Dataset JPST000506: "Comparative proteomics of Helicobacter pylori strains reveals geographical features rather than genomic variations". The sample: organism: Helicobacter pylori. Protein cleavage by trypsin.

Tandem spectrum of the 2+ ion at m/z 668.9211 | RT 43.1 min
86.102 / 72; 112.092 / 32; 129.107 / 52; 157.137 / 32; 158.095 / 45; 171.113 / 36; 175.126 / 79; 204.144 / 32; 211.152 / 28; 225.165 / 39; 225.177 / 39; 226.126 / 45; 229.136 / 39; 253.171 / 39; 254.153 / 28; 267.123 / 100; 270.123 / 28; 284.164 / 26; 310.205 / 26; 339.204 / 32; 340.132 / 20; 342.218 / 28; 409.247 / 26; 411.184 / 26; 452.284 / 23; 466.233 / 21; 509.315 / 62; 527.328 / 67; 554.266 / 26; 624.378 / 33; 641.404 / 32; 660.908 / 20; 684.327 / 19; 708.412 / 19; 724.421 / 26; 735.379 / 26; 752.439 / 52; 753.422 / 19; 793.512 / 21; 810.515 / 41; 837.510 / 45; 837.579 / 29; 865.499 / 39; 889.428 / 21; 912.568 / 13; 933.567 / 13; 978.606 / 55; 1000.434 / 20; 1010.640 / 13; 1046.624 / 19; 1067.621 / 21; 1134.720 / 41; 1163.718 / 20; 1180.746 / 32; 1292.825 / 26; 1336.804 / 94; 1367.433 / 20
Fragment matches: 810.515: y7; 1010.640: y9; 1180.746: y11; 527.328: b5; 624.378: b6; 752.439: b7; 978.606: b9; 158.095: y1-NH3; 342.218: y3-NH3; 1163.718: y11-NH3; 253.171: b2-NH3; 409.247: b4-NH3; 509.315: b5-H2O; 339.204: internal PQI; 452.284: internal PQII
Top hit: RLGVTPQIILAR, probability 0.99
PTMs: none | Theoretical neutral mass: 1335.8351 Da | Mass error: -5.5 ppm | Matched intensity: 29% | From protein: CTP synthase (pyrG, O25116) | Location: 201-212 | Organism: Helicobacter pylori | Measured neutral mass: 1335.828 Da